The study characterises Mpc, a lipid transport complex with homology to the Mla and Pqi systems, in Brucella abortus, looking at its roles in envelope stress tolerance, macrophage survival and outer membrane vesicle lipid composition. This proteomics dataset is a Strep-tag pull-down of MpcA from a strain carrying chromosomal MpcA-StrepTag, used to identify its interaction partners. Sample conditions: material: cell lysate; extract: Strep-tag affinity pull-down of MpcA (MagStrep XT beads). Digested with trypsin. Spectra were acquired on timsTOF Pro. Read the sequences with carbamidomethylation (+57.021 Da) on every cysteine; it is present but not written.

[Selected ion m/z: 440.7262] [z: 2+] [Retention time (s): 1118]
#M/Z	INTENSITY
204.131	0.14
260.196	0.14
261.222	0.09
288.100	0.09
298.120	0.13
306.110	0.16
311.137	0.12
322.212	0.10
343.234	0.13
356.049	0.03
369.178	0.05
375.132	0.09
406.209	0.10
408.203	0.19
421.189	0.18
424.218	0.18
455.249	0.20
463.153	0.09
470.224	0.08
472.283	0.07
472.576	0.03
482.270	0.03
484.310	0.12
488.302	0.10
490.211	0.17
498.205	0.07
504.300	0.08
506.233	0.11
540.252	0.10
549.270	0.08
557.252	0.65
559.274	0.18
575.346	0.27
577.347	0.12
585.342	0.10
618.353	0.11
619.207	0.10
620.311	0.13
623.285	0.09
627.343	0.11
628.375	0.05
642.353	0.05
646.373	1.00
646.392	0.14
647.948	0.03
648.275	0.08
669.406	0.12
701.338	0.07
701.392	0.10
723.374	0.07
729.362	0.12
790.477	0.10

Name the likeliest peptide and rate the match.
  SM[Oxidation]ASLDLK - firm

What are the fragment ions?
y2 at 260.196, b3-H2O at 288.100, b3 at 306.110, b4-H2O at 375.132, y4 at 488.302, b5 at 506.233, b6-CH4SO at 557.252, y5 at 575.346, y6-H2O at 628.375, y6 at 646.373

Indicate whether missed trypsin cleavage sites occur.
Zero missed sites.

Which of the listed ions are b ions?
b3 and b5.

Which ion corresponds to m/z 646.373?
It is y6 at m/z 646.373: the last 6 residues (ASLDLK), charge 1+.